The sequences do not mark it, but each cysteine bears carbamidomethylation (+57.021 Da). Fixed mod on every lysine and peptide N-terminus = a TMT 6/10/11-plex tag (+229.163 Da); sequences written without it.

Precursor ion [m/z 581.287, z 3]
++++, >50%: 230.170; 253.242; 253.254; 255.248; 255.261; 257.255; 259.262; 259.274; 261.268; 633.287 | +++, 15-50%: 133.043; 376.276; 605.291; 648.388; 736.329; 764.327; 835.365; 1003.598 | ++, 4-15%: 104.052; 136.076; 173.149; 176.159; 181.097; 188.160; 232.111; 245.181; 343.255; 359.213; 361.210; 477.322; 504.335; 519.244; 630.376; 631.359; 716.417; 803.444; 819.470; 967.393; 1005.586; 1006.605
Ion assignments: y1 (376.276), y2 (477.322), y4 (648.388), b1 (359.213), b2 (519.244), b3 (633.287), b4 (764.327), b5 (835.365), y4-H2O (630.376), y4-NH3 (631.359), a3 (605.291), a4 (736.329), M immonium (104.052), C(cam) immonium (133.043), intact tag (230.170)
Candidates:
  ECNMACVGNTK, 0.99
PTMs: only the fixed ones
Bond coverage: 8 of 10
Residues the ladder does not order: C6-V7, G8-N9

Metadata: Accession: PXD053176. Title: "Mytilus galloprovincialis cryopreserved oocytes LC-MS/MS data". The origin of the sample is Mytilus galloprovincialis. Conditions of this sample: material: oocytes; multiplexed conditions: seawater control, DMSO 1.5 M, ethylene glycol 1.5 M, each cryoprotectant with flash freezing or monitored slow freezing; fraction: 4. The protease here was trypsin. Instrument: LTQ Orbitrap Elite.